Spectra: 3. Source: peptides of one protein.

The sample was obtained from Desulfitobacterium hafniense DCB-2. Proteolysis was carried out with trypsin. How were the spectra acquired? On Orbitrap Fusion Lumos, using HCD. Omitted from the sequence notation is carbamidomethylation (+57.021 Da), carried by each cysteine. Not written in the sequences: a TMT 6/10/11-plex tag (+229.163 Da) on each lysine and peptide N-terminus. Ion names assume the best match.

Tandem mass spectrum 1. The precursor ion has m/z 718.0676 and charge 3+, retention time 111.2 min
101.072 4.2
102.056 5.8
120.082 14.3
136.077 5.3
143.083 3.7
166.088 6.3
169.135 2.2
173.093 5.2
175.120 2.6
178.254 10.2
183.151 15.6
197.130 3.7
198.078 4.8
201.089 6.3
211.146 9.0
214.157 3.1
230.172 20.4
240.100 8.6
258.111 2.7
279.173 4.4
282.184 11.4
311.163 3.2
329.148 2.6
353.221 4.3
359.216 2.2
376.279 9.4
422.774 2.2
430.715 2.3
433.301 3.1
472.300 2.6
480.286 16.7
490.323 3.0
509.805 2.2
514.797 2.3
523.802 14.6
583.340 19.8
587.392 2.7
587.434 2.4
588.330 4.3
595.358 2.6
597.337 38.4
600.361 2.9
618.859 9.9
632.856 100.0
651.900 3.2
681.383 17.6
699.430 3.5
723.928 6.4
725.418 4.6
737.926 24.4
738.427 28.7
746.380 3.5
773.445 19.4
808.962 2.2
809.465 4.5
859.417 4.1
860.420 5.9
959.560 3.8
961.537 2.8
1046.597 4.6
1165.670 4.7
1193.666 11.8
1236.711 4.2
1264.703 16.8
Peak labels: 166.088 y1; 279.173 y2; 587.434 b1; 422.774 b3++; 959.560 b4; 480.286 b4++; 1046.597 b5; 523.802 b5++; 1193.666 b6; 597.337 b6++; 1264.703 b7; 632.856 b7++; 681.383 b8++; 737.926 b9++; 773.445 b10++; 808.962 b11++; 514.797 b5-H2O++; 588.330 b6-H2O++; 1165.670 a6; 1236.711 a7; 143.083 internal AA; 173.093 internal AE-CO; 183.151 internal PL-CO; 201.089 internal AE; 211.146 internal PL; 240.100 internal QE-H2O; 258.111 internal QE; 282.184 internal APL; 329.148 internal AEQ; 353.221 internal APLA; 101.072 immonium Q; 102.056 immonium E; 120.082 immonium F; 230.172 whole tag; 738.427 b9++ iso1
Candidates, best first: {"KQEDSFAPLAAEQLF": 0.99}

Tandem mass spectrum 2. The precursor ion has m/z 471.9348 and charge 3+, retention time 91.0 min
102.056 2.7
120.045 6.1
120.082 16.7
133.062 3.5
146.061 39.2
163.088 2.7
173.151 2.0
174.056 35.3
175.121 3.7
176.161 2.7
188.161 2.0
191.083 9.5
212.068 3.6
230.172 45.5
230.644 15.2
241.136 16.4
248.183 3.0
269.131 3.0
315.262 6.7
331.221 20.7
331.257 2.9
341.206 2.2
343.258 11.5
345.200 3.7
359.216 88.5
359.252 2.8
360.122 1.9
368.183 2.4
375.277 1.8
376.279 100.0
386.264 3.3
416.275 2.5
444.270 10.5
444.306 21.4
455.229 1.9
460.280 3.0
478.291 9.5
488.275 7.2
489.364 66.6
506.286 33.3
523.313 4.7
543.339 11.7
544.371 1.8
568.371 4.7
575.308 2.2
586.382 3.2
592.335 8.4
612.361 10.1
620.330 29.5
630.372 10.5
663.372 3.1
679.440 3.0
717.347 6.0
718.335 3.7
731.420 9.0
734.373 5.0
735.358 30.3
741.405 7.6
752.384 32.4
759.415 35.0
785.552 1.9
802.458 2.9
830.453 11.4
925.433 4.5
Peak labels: 376.279 y1; 489.364 y2; 679.440 y3; 359.216 b1; 506.286 b2; 620.330 b3; 735.358 b4; 925.433 b5; 359.252 y1-NH3; 488.275 b2-H2O; 717.347 b4-H2O; 718.335 b4-NH3; 331.221 a1; 478.291 a2; 592.335 a3; 102.056 immonium E; 120.082 immonium F; 230.172 whole tag
Candidates, best first: {"EFNDW(kyn)LK": 0.90}

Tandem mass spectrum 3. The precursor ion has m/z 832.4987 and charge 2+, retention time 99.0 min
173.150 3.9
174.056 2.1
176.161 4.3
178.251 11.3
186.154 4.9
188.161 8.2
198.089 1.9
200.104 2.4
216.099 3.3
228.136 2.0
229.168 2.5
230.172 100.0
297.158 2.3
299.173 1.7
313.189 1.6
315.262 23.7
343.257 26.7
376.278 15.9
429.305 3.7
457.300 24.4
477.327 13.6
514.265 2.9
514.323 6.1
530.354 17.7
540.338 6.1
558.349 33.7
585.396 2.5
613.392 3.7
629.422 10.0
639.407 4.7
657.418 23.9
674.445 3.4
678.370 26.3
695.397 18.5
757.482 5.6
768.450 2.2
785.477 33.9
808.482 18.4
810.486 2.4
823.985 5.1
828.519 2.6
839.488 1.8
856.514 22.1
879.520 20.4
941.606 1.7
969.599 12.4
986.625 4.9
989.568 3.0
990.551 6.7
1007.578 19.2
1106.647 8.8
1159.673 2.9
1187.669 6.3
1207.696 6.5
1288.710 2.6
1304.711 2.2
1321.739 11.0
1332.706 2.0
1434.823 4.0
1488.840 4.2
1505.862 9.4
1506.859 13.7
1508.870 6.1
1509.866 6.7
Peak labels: 376.278 y1; 477.327 y2; 695.397 y3; 808.482 y4; 879.520 y5; 1007.578 y6; 1106.647 y7; 1207.696 y8; 1321.739 y9; 343.257 b1; 457.300 b2; 558.349 b3; 657.418 b4; 785.477 b5; 856.514 b6; 969.599 b7; 1187.669 b8; 1288.710 b9; 678.370 y3-NH3; 989.568 y6-H2O; 990.551 y6-NH3; 1304.711 y9-NH3; 540.338 b3-H2O; 639.407 b4-H2O; 768.450 b5-NH3; 839.488 b6-NH3; 315.262 a1; 429.305 a2; 530.354 a3; 629.422 a4; 757.482 a5; 828.519 a6; 941.606 a7; 1159.673 a8; 823.985 precursor-NH3++; 198.089 internal NT-H2O; 200.104 internal QA; 216.099 internal NT; 228.136 internal VQ; 299.173 internal VQA; 313.189 internal QAL; 230.172 whole tag
Candidates, best first: {"INTVQALW(diox)TK": 0.90}

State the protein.
Chaperone protein HtpG (htpG, Q24VT7).

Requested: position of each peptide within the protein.
INTVQALWTK (215-224), EFNDWLK (497-503), KQEDSFAPLAAEQLF (571-585).

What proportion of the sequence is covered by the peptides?
5% of the protein: 32 of 614 residues.